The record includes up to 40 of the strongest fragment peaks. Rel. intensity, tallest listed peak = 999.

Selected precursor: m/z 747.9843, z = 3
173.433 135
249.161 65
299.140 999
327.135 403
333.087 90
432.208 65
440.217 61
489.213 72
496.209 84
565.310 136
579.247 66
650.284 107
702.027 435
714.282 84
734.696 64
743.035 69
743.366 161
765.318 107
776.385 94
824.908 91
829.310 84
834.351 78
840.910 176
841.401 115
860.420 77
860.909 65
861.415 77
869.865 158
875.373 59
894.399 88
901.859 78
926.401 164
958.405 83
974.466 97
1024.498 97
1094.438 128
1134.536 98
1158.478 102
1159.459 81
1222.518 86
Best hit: YYLAC(cam)DGIKDDVDAM(ox)SM(ox)DK (0.90)
Chemical formula: C93H144N22O36S3
Calculated monoisotopic mass: 2240.9276 Da
Share of listed intensity explained: 46%
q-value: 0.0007
Taxon: Fusobacterium nucleatum
Observed mass: 2240.931 Da
Explained peaks:
173.433 135 unknown
249.161 65 unknown
299.140 999 a2
327.135 403 b2
333.087 90 int. C(cam)DG
432.208 65 y4-CH4SO
440.217 61 b3
489.213 72 unknown
496.209 84 y4
565.310 136 unknown
579.247 66 y5-CH4SO
650.284 107 y6-CH4SO
702.027 435 unknown
714.282 84 y6
734.696 64 unknown
743.035 69 unknown
743.366 161 unknown
765.318 107 unknown
776.385 94 unknown
824.908 91 unknown
829.310 84 y7
834.351 78 unknown
840.910 176 unknown
841.401 115 unknown
860.420 77 unknown
860.909 65 unknown
861.415 77 unknown
869.865 158 y16-CH4SO++
875.373 59 unknown
894.399 88 unknown
901.859 78 y16++
926.401 164 unknown
958.405 83 y17++
974.466 97 unknown
1024.498 97 unknown
1094.438 128 y10-CH4SO
1134.536 98 unknown
1158.478 102 unknown
1159.459 81 unknown
1222.518 86 unknown

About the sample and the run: The sample is from Fusobacterium nucleatum subsp. nucleatum ATCC 23726. Peptides were produced with trypsin as the protease. The mass spectrometer used was Orbitrap Fusion, with HCD as the fragmentation method.